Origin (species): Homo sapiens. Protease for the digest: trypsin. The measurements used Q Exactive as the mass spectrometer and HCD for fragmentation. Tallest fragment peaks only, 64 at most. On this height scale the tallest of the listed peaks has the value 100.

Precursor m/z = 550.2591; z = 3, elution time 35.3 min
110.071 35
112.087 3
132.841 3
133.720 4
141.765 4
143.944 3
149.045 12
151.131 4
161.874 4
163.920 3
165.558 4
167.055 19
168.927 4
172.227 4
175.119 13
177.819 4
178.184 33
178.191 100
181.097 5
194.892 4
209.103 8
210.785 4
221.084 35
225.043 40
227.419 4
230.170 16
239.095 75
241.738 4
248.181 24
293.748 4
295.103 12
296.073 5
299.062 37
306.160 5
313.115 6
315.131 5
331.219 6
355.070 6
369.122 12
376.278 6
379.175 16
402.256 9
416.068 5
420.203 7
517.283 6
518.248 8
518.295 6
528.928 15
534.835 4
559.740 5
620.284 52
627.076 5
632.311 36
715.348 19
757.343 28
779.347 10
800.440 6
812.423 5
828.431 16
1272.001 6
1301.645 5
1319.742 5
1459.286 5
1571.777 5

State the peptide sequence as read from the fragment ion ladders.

In neutral form, the 3+ precursor at m/z 550.2591 has a mass of 1647.755 Da.

The y-ion series, read from the C-terminus, with a start of 19.018 (water plus a proton):
y1 175.119: +156.101 = R
y2 306.160: +131.041 = M
y3 420.203: +114.043 = N
y5 620.284: +200.081 = a gap consistent with A + E
y6 757.343: +137.059 = H
Final y -> MH+: 891.42 = unidentified residues

Reading from the N-terminal end, the b series starts at a proton (1.007):
b1 331.219: +330.212 = T with the terminal +229.16
b2 402.256: +71.037 = A
b3 517.283: +115.027 = a mass that would fit D
b4 632.311: +115.028 = D
b5 779.347: +147.036 = M(+15.99)

b 779.347 plus y 757.343 differs from the neutral mass plus two protons by 113.08 = L/I

That gives (tmt)-TA(115.027 Da)DM(ox)LH(200.081 Da)NMR; these steps do not settle the rest. L is written for L/I.

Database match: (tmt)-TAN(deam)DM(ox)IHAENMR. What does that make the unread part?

115.027 = N(deam) (calculated 115.027)
200.081 = AE (calculated 200.080)
The whole peptide comes to 1647.755 Da, against 1647.755 measured.

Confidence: 0.99
Peak annotations:
175.119 → y(1)
306.160 → y(2)
420.203 → y(3)
620.284 → y(5)
757.343 → y(6)
379.175 → y(6)²⁺
331.219 → b(1)
402.256 → b(2)
517.283 → b(3)
632.311 → b(4)
779.347 → b(5)
715.348 → b(5)-CH4SO
828.431 → b(6)-CH4SO
528.928 → precursor-CH4SO³⁺
315.131 → int AEN
110.071 → imm H
112.087 → imm R-NH3
230.170 → tag ion